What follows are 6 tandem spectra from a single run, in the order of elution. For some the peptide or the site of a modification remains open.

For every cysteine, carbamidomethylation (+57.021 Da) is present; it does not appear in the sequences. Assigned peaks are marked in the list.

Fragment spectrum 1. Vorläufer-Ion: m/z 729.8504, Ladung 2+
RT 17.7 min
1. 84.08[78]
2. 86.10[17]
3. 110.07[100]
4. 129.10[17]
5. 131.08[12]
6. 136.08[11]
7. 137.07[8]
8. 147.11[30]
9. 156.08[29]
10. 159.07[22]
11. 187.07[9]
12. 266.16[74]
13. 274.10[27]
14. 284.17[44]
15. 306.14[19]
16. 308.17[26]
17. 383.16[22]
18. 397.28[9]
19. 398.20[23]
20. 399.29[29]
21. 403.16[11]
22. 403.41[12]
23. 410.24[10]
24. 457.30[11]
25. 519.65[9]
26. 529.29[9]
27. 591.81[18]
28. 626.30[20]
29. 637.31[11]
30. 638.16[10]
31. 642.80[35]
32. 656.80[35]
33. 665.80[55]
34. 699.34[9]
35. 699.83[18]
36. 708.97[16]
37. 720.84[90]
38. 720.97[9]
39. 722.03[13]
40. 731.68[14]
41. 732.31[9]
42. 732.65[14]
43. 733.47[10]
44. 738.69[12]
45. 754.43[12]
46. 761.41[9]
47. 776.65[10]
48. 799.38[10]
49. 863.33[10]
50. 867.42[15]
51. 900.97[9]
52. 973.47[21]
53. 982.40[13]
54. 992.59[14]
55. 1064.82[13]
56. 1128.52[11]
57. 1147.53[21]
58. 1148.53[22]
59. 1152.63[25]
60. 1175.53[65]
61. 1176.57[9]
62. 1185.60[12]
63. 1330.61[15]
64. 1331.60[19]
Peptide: not identified
Observed mass: 1457.686 Da

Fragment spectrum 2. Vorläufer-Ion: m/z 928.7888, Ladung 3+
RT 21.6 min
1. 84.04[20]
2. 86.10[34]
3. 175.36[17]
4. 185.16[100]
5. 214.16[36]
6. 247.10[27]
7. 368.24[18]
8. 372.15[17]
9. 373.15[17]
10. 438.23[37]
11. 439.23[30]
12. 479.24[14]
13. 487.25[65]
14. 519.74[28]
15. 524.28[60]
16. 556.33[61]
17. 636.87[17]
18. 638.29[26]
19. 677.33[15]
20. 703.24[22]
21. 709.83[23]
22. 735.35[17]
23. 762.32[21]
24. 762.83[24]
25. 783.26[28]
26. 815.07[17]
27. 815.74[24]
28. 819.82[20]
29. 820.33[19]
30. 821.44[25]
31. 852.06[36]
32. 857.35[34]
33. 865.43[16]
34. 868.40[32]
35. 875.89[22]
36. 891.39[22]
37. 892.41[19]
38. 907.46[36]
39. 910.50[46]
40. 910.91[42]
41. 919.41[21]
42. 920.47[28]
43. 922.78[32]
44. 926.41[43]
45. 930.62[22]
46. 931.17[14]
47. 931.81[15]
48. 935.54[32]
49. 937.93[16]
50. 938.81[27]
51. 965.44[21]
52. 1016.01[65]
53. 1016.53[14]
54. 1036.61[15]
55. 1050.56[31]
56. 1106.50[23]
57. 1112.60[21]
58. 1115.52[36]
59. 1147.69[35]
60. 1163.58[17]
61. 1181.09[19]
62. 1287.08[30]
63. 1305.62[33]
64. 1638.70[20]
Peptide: not identified
Observed mass: 2783.345 Da

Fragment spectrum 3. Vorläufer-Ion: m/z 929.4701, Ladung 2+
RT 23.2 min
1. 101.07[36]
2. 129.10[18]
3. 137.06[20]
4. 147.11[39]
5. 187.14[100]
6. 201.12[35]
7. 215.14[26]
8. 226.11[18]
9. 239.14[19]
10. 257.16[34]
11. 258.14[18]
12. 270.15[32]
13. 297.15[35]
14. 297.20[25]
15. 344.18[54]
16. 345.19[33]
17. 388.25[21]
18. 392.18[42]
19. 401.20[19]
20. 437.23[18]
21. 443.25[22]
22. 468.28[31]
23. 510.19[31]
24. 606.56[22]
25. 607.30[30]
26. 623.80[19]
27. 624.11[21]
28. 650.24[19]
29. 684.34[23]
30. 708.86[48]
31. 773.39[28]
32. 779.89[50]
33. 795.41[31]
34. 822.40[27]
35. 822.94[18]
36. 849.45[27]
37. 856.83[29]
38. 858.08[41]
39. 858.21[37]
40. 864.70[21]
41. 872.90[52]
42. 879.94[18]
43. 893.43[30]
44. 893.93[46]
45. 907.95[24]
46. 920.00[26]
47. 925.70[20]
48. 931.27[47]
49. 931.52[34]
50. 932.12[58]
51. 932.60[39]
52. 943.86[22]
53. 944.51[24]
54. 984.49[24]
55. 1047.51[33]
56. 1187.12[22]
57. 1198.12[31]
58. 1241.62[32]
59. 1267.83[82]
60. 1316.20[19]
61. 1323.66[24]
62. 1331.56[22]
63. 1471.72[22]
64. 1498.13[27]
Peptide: no confident match
Observed mass: 1856.926 Da

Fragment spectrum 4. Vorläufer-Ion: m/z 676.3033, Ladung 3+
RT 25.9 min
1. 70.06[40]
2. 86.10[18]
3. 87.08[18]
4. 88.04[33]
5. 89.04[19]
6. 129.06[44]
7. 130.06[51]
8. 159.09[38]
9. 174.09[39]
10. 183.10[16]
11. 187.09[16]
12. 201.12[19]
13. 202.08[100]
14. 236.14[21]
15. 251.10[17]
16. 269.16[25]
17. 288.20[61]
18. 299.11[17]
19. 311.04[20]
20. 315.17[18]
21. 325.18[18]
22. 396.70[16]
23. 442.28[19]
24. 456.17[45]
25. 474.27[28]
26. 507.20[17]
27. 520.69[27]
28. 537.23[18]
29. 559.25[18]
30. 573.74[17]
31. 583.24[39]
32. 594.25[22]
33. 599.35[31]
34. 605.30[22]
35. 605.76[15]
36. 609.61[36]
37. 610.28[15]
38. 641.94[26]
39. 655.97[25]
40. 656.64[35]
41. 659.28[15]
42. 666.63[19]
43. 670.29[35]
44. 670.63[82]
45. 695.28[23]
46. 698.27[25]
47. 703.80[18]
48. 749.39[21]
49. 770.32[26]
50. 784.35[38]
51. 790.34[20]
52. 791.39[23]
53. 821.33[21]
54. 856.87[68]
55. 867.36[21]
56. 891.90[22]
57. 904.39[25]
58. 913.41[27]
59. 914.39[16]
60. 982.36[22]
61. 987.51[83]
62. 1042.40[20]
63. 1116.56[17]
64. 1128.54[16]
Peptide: not identified
Observed mass: 2025.888 Da

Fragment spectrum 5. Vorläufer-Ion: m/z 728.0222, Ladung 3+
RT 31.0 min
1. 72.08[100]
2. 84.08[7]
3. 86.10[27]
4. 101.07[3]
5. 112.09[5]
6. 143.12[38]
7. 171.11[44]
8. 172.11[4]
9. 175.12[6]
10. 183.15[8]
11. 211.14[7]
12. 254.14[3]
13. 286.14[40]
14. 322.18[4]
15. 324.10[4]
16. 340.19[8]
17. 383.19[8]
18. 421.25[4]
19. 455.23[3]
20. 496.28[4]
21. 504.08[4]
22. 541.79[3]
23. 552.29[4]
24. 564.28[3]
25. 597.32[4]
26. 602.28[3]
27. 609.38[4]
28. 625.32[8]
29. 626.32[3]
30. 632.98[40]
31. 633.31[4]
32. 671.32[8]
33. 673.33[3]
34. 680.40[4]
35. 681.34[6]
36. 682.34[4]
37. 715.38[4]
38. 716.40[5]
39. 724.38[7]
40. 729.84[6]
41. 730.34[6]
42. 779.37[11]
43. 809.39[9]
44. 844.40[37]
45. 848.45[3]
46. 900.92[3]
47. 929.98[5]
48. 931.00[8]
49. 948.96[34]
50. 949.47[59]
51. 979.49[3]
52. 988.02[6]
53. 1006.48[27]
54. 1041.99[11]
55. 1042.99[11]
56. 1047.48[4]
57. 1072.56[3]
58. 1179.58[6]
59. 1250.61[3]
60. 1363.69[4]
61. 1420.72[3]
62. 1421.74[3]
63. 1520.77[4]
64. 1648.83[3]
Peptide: no reliable match
Observed mass: 2181.045 Da

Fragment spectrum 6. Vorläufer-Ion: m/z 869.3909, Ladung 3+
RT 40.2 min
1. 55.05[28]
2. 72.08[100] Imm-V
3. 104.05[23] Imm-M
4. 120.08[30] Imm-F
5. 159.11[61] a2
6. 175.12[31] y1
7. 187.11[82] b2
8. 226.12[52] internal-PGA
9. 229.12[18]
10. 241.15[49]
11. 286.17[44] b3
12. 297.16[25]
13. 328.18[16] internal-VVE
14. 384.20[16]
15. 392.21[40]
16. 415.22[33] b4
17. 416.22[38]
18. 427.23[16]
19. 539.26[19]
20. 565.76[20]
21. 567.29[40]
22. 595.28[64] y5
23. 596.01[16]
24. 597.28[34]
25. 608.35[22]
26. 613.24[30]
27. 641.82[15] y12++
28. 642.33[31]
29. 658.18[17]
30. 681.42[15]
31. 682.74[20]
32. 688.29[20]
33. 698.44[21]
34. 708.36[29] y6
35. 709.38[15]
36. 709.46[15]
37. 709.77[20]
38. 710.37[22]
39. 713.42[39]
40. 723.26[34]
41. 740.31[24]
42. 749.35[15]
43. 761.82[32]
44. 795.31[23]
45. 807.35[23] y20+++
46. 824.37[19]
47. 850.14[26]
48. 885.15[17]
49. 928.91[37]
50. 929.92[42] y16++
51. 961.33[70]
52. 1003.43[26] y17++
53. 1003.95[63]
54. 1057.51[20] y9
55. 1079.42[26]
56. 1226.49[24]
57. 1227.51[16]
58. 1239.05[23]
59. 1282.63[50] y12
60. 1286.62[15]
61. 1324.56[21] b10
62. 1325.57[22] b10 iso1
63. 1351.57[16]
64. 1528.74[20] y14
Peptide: SVVEWFYEFVPGAAFMLGFSER + a calcium ion in place of two protons (+37.947 Da) (site open)
Reliability: 90%
Lower-ranked matches: none found
Observed mass: 2605.151 Da

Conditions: Enzyme: trypsin. How were the ions fragmented? By CID.